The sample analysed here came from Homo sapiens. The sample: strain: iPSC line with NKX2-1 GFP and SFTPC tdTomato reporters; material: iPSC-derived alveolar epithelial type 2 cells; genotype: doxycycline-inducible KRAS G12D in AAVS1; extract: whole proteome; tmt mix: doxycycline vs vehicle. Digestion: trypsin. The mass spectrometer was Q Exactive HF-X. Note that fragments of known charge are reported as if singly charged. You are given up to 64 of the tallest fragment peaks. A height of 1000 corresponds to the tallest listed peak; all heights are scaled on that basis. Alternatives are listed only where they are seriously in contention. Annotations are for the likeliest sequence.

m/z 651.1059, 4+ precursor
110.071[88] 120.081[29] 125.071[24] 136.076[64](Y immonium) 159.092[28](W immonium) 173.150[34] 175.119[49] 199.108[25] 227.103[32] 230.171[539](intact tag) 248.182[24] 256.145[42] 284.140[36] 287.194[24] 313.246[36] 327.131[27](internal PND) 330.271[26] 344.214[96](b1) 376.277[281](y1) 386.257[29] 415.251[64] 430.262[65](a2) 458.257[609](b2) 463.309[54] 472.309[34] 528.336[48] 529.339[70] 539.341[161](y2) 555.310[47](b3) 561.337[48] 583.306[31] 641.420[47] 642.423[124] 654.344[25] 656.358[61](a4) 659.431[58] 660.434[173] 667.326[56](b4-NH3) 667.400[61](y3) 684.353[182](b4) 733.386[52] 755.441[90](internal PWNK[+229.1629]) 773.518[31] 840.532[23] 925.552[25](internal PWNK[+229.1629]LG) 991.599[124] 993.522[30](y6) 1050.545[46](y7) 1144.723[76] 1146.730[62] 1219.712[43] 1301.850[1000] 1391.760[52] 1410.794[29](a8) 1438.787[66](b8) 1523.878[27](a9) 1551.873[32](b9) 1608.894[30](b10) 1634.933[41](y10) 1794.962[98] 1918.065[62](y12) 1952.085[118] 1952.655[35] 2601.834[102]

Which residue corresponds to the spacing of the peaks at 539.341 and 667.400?
Peak-to-peak difference 128.059; matches glutamine (Q), residue mass 128.059.

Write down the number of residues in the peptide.
16 residues long.

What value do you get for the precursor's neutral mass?
A neutral mass of 2600.394 Da follows from (m/z − 1.00728) × 4.

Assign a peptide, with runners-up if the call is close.
[+229.1629]-NNPEPWNK[+229.1629]LGPNDQYK[+229.1629]
Estimated probability: 99%
Alternatives: nothing close

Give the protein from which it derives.
Cytochrome c oxidase subunit NDUFA4 (NDUFA4, O00483), residues 48 to 63.

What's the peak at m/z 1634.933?
At m/z 1634.933 the ion is y10, which denotes the last 10 residues (NKLGPNDQYK), charge 1+.

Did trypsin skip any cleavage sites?
1 missed, following K8.